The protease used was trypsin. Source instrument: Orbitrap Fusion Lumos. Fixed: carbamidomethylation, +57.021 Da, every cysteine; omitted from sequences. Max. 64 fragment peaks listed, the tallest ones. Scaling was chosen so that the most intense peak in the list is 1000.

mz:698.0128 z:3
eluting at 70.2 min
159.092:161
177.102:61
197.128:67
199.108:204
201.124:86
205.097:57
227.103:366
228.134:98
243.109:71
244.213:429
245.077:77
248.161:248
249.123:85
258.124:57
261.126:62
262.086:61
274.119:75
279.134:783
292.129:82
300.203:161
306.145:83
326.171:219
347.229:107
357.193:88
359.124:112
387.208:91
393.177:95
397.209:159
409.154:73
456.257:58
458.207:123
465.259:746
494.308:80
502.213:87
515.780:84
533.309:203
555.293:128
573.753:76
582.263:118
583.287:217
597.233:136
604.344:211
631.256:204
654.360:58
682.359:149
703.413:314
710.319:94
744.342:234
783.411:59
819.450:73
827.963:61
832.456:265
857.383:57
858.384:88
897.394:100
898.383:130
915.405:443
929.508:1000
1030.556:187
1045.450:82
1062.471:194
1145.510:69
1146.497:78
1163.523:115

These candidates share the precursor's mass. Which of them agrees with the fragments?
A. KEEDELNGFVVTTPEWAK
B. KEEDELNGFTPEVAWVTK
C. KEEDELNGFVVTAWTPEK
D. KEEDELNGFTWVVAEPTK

Chosen: B (KEEDELNGFTPEVAWVTK). Matches (b and y ions) = 9 for A, 19 for B, 9 for C and 14 for D.

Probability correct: 99%
Peaks accounted for: 929.508 [y8] | 465.259 [y8^2+] | 915.405 [b8] | 227.103 [PE internal] | 703.413 [y6] | 832.456 [y7] | 248.161 [y2] | 744.342 [b6] | 326.171 [PEV internal] | 583.287 [PEVAW internal] | 604.344 [y5] | 199.108 [TP internal] | 631.256 [b5] | 533.309 [y4] | 1062.471 [b9] | 1030.556 [y9] | 159.092 [imm(W)] | 397.209 [PEVA internal] | 682.359 [PEVAWV internal] | 898.383 [b8-NH3] | 458.207 [b8^2+] | 582.263 [b10^2+] | 1163.523 [b10] | 347.229 [y3] | 897.394 [b8-H2O] | 228.134 [LN internal] | 357.193 [VAW internal] | 858.384 [b7] | 502.213 [b4] | 201.124 [VT internal] | 249.123 [FT internal] | 515.780 [y9^2+] | 306.145 [GFT internal] | 1045.450 [b9-NH3] | 1146.497 [b10-NH3] | 245.077 [ED internal] | 573.753 [b10-NH3^2+] | 1145.510 [b10-H2O] | 177.102 [GF-CO internal] | 456.257 [y8-H2O^2+] | 258.124 [AW internal] | 205.097 [GF internal]